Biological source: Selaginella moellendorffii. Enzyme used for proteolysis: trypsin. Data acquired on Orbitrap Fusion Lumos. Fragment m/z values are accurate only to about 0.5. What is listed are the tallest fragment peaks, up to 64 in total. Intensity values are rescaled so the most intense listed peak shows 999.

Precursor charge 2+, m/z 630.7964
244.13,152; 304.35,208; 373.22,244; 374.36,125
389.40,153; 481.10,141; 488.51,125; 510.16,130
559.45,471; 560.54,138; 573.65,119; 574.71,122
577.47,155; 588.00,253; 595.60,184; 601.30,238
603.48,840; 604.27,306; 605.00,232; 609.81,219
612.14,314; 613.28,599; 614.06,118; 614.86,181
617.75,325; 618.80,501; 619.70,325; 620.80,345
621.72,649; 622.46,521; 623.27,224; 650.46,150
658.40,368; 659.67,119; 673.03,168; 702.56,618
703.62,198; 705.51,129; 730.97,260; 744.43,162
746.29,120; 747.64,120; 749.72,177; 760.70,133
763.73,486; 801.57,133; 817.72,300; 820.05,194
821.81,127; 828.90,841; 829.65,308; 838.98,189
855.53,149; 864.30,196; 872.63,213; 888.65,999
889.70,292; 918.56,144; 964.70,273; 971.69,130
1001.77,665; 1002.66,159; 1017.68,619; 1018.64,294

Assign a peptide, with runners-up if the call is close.
DQEWVDVVDR, very strong

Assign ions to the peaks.
244.13 (b2); 373.22 (b3); 389.40 (y3); 488.51 (y4); 559.45 (b4); 560.54 (b4 isotope); 573.65 (y9 2+); 603.48 (y5); 621.72 (prec-H2O 2+); 658.40 (b5); 702.56 (y6); 703.62 (y6 isotope); 855.53 (b7-NH3); 872.63 (b7); 888.65 (y7); 889.70 (y7 isotope); 971.69 (b8); 1017.68 (y8); 1018.64 (y8 isotope)

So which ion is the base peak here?
At m/z 888.65: y7, corresponding to the last 7 residues (WVDVVDR), charge 1+.